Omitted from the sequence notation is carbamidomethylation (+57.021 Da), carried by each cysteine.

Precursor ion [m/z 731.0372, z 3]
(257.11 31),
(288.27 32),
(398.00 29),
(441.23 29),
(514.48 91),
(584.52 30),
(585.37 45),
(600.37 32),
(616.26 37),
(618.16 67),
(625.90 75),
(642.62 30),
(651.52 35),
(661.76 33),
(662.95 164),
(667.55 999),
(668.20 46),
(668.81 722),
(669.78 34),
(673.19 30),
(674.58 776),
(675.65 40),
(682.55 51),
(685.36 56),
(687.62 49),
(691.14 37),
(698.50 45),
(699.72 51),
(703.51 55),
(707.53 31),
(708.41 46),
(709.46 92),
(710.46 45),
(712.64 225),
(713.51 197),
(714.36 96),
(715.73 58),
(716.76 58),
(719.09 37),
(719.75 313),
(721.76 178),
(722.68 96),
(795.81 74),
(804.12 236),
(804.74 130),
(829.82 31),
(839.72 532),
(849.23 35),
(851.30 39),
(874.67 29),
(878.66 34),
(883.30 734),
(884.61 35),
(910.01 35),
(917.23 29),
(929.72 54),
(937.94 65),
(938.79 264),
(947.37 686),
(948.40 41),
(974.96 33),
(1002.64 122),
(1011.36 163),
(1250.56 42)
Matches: {"GLQQSAQDIGEVSFDAIREK": "confident"}
Precursor error: -0.9 ppm
Intensity explained: 45%
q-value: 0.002
Order not shown by the fragments: G1-L2, Q7-D8, G10-S13, F14-D15, A16-K20
Marked peaks: 674.58 y_18(3+) | 883.30 y_16(2+) | 947.37 y_17(2+) | 839.72 y_15(2+) | 938.79 y_17-17(2+) | 804.12 y_14(2+) | 721.76 b_14-18(2+) | 1011.36 y_18(2+) | 514.48 b_5 | 682.55 y_12(2+) | 585.37 b_6 | 1250.56 y_11 | 616.26 y_5 | 878.66 y_7

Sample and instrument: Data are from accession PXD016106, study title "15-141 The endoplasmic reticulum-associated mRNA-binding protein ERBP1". The origin of the sample is Trypanosoma brucei. Sample details: material: bloodstream-form cells, affinity-purified protein complexes; extract: tandem affinity purification eluate. The peptides come from proteins digested with trypsin. Instrument = LTQ Orbitrap; fragmentation = CID. The fragment scans are low resolution (about ±0.5 m/z).